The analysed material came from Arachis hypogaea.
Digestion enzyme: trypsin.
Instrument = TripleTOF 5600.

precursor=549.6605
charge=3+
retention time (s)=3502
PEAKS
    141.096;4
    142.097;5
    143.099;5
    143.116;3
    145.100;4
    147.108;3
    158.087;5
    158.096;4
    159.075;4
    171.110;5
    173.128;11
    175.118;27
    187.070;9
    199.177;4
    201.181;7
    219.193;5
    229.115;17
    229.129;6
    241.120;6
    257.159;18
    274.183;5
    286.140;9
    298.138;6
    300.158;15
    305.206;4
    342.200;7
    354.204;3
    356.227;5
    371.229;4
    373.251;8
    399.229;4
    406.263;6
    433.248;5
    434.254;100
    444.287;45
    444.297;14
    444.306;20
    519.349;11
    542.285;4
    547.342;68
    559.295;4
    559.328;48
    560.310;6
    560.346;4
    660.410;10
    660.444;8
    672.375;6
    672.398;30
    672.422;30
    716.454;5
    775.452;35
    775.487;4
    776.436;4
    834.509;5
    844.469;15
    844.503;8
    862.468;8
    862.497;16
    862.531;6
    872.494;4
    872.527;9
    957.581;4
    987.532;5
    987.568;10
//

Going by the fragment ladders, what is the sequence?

The 3+ precursor at m/z 549.6605 corresponds to a neutral mass of 1645.960 Da.

y series, read from the C-terminus, starting from water plus a proton (19.018):
y1 175.118: +156.100 = R
y2 274.183: +99.065 = V
y3 373.251: +99.068 = V
y4 444.297: +71.046 = A
y5 559.328: +115.031 = D
y6 672.398: +113.070 = L/I
y8 872.527: +200.129 = a gap consistent with L/I + S, or T + V
Mass difference, last y ion to MH+: 774.44 = a gap of unknown composition

b ions in order from the N-terminus, measured from a proton (1.007):
b1 434.254: +433.247 = E with the terminal +304.21
b2 547.342: +113.088 = L/I
b3 660.410: +113.068 = L/I
b4 775.452: +115.042 = D
b5 862.468: +87.016 = S

Joining the ladders at b 862.468 and y 672.398: 113.11 = L/I

With a calculated mass of 1645.956 Da, [iTRAQ8plex]-ELLDSILDAVVR is the matched peptide. Note that the steps do not separate L from I.

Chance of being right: 99%
Annotated peaks: {"434.254": "b_1", "547.342": "b_2", "559.328": "y_5", "775.452": "b_4", "672.398": "y_6", "175.118": "y_1", "257.159": "y_2-NH3", "229.115": "internal-LD", "844.469": "b_5-H2O", "444.297": "y_4", "519.349": "a_2", "660.410": "b_3", "286.140": "internal-DAV", "187.070": "internal-DA", "872.527": "y_8", "862.468": "b_5", "373.251": "y_3", "342.200": "internal-LLD", "406.263": "a_1", "356.227": "y_3-NH3", "171.110": "internal-AV", "987.532": "y_9", "274.183": "y_2", "159.075": "internal-DA-CO", "542.285": "y_5-NH3", "143.116": "internal-AV-CO"}